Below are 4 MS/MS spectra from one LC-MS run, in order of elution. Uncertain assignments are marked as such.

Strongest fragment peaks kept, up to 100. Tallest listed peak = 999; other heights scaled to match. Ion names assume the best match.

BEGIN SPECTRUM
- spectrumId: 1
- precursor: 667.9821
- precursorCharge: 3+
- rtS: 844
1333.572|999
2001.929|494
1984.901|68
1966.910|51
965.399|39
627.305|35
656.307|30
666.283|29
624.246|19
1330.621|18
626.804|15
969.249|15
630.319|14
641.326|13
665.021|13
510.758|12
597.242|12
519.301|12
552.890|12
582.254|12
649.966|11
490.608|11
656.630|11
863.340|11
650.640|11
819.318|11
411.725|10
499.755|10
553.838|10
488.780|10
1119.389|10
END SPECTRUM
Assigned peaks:
2001.929: p
965.399: y8
510.758: b10-NH3²⁺
411.725: b8²⁺
Sequence: KPNPLANSNTSGY[Phospho]SESKK (30%); or KPNPLANSNTSGYSES[Phospho]KK (10%); or KPNPLANSNTSGYS[Phospho]ESKK (10%); or KPNPLANSNTS[Phospho]GYSESKK (5%)

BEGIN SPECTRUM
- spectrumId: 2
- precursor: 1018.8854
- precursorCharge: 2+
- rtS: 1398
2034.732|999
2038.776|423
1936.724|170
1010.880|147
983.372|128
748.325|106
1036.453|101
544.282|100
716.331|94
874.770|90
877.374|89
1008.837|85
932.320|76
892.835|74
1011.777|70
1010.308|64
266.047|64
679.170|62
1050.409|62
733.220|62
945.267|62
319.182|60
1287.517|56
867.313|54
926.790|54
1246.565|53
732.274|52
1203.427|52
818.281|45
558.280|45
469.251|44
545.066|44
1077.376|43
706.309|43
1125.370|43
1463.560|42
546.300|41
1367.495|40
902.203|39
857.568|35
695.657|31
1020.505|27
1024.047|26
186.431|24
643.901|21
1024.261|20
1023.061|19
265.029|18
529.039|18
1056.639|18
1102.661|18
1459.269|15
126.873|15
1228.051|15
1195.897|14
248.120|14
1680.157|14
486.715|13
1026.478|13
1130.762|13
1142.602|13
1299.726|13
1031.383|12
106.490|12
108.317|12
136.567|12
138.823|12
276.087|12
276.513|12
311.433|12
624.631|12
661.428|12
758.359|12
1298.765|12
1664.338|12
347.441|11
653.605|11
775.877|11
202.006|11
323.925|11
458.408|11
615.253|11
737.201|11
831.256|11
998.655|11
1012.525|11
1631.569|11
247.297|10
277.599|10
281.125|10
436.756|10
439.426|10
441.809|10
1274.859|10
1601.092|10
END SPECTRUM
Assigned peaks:
983.372: y16²⁺
544.282: y5
716.331: y7
892.835: y15-H2O²⁺
1203.427: y10
Sequence: AYADSYYY[Phospho]EDGDQPGSR (65%); or AYADSY[Phospho]YYEDGDQPGSR (15%); or AY[Phospho]ADSYYYEDGDQPGSR (5%)

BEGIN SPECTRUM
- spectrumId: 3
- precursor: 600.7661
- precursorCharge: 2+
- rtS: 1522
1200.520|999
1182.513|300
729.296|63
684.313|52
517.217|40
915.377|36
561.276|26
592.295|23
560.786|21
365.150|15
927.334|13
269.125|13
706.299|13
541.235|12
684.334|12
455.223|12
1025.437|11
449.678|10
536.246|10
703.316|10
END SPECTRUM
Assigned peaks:
1200.520: p
729.296: y5
684.313: b5
517.217: y3
915.377: y6
365.150: y5²⁺
927.334: b6
269.125: b2-NH3
449.678: y6-NH3²⁺
536.246: y7²⁺
Sequence: ERWPDY[Phospho]VR (90%)
Mods: phosphorylation on Y6; Chemical formula: C51H74N15O17P; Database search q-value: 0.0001

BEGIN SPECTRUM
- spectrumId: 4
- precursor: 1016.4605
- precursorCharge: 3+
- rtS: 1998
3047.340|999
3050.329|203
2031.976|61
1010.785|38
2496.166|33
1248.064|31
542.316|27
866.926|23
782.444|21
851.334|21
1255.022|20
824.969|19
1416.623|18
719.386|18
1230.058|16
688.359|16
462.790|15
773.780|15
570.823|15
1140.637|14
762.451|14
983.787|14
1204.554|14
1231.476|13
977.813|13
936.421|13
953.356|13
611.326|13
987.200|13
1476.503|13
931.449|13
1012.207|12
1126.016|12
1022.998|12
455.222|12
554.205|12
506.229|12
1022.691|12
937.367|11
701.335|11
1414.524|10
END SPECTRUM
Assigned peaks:
1010.785: p-NH3³⁺
1248.064: y24²⁺
1416.623: y27²⁺
462.790: y8²⁺
570.823: y10²⁺
1140.637: y10
983.787: p-H3PO4³⁺
1204.554: y23²⁺
455.222: b5-H3PO4
Sequence: TNS[Phospho]GISSASGGSTEPTT[Phospho]PDSERPAQALLR (25%); or TNS[Phospho]GISSASGGSTEPT[Phospho]TPDSERPAQALLR (5%); or TNS[Phospho]GISSASGGS[Phospho]TEPTTPDSERPAQALLR (5%); or TNS[Phospho]GISSAS[Phospho]GGSTEPTTPDSERPAQALLR (5%)

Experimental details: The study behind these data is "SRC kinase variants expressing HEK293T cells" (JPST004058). Sample organism: Homo sapiens. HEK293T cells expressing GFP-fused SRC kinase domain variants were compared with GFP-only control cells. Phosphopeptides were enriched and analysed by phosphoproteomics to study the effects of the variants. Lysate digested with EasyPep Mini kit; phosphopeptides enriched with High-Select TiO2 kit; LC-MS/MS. Sample details: strain: HEK293T; material: cell lysate; extract: TiO2 phosphopeptide enrichment. Digestion of the proteins employed trypsin.